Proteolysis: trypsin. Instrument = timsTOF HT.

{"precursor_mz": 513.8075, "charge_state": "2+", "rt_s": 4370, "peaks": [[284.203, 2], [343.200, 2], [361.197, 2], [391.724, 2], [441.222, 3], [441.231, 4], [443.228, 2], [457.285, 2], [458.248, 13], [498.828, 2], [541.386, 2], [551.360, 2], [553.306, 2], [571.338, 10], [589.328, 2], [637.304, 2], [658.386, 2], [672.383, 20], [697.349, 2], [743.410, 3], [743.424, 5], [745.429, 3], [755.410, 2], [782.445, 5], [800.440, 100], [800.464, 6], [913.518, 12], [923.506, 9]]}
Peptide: LLGATLPWR
Match confidence: 99%
Modified residues: none | Precursor mass error: -1.7 ppm | Bond coverage: 7 of 8 | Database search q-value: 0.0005 | Precursor neutral mass: 1025.600 Da
Annotation: 800.440 [y7]; 672.383 [y5]; 458.248 [y3]; 913.518 [y8]; 571.338 [y4]; 743.424 [y6]; 782.445 [y7-H2O]; 441.222 [y3-NH3]; 551.360 [b6-H2O]; 361.197 [y2]; 391.724 [y7-H2O++]